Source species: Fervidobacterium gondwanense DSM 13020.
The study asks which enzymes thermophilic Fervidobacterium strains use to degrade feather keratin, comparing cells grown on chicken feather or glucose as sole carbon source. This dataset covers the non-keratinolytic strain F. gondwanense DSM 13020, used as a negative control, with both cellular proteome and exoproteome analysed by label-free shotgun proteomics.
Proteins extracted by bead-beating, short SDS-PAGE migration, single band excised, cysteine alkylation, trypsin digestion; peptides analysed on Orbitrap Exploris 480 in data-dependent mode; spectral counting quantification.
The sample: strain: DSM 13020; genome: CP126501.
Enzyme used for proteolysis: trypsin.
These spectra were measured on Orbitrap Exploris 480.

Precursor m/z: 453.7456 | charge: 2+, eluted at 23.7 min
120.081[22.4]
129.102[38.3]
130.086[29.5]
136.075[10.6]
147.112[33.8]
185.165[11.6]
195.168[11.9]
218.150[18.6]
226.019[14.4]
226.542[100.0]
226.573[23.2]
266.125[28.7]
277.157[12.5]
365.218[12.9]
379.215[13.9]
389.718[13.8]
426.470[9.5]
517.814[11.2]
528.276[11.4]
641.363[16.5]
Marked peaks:
y1 +K 147.112
y2 +A 218.150
y3 +F 365.218
y4 +Y 528.276
y5 +L 641.363
y6^2 +H 389.718
b3 +AGH 266.125
b4 +L 379.215
y1-18 129.102
y1-17 130.086
internal LY 277.157
immonium F 120.081
immonium Y 136.075
Possible identities:
  AGHLYFAK [0.99]
Formula: C44H63N11O10 | Matched intensity: 59% | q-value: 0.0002 | Protein's organism: Fervidobacterium gondwanense | Measured neutral mass: 905.477 Da | Order taken from the database: A1-G2